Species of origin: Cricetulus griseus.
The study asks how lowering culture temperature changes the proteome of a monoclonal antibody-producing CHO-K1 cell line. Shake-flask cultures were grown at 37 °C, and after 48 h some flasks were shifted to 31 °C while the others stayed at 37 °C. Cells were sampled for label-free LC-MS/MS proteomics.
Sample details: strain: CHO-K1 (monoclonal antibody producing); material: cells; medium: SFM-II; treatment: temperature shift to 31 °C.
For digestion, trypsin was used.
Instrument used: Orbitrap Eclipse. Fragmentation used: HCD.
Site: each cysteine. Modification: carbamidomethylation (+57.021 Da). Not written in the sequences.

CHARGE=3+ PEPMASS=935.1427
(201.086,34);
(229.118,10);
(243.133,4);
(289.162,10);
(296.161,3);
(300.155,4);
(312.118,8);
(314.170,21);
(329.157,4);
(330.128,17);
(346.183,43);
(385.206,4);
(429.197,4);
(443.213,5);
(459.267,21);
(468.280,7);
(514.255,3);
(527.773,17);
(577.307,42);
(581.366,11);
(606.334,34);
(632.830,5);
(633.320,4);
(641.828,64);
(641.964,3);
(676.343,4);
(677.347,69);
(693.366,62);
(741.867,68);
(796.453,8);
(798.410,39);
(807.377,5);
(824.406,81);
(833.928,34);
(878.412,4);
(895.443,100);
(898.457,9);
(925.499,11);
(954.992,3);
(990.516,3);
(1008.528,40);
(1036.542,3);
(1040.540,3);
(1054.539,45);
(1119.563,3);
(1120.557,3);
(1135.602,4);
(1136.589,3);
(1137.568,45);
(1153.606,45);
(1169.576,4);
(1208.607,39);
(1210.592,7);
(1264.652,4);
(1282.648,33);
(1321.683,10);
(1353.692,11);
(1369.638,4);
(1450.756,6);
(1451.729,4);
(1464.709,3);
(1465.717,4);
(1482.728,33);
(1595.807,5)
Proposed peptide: PIGTVLSQEEVEAELAELAMSFLGNR
How sure: 0.45
Other candidates: IPGTVLSQEEVEAELAELAMSFLGNR [0.25]; none of these [0.30]
The order of two neighbouring residues is in doubt.
Ions assigned (first sequence): internal EA = 201.086 | internal EV = 229.118 | internal EL = 243.133 | y2 = 289.162 | internal AEL-H2O = 296.161 | internal VEA = 300.155 | internal EAE-H2O = 312.118 | internal AEL = 314.170 | y3-NH3 = 329.157 | internal EAE = 330.128 | y3 = 346.183 | internal AELA = 385.206 | internal EVEA = 429.197 | internal EAEL = 443.213 | y4 = 459.267 | b5 = 468.280 | b6 = 581.366 | y5 = 606.334 | y6-NH3 = 676.343 | y6 = 693.366 | b8 = 796.453 | y7-NH3 = 807.377 | y7 = 824.406 | y8-NH3 = 878.412 | y8 = 895.443 | b9 = 925.499 | y9-H2O = 990.516 | y9 = 1008.528 | b10 = 1054.539 | y10-H2O = 1119.563 | y10-H2O M+1 = 1120.557 | b11-H2O = 1135.602 | b11-NH3 = 1136.589 | y10 = 1137.568 | b11 = 1153.606 | y11 = 1208.607 | b12 = 1282.648 | y12 = 1321.683 | b13 = 1353.692 | b14-H2O = 1464.709 | b14-H2O M+1 = 1465.717 | b14 = 1482.728 | b15 = 1595.807